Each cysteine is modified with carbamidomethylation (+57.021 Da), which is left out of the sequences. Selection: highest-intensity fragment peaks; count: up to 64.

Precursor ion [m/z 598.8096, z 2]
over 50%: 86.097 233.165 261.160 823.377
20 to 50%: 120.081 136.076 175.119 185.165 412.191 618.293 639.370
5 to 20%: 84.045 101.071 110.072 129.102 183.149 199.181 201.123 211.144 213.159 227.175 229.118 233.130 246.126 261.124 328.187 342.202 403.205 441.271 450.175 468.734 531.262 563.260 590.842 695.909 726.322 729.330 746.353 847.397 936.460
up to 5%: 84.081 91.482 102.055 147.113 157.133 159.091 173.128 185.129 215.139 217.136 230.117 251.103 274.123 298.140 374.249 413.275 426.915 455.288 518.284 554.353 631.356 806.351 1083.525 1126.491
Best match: LFLPYLCDR, very strong, 99%
Modifications: only the fixed ones | Error: -1.1 ppm | Intensity explained: 65% | Bond coverage: 7 of 8 | Protein: Proteasome activator complex subunit 4 (PSYICH_LOCUS8718, A0A9P0D161) | Residues: 635-643
Assignments:
y1: 175.119
y3: 450.175
y4: 563.260
y5: 726.322
y6: 823.377
y6²⁺: 412.191
y7: 936.460
y7²⁺: 468.734
y8: 1083.525
b2: 261.160
y6-NH3: 806.351
a2: 233.165
int LP-CO: 183.149
int LP: 211.144
int PY-CO: 233.130
int LC-CO: 246.126
int PY: 261.124
int LC: 274.123
imm. L/I: 86.097
imm. F: 120.081
imm. Y: 136.076

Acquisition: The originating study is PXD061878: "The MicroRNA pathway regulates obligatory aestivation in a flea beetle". In terms of species, the sample is from Psylliodes chrysocephalus. Sample details: material: whole body, adult females (pool of 4). Proteins were cut into peptides with trypsin. MS/MS on Q Exactive, fragmentation by HCD.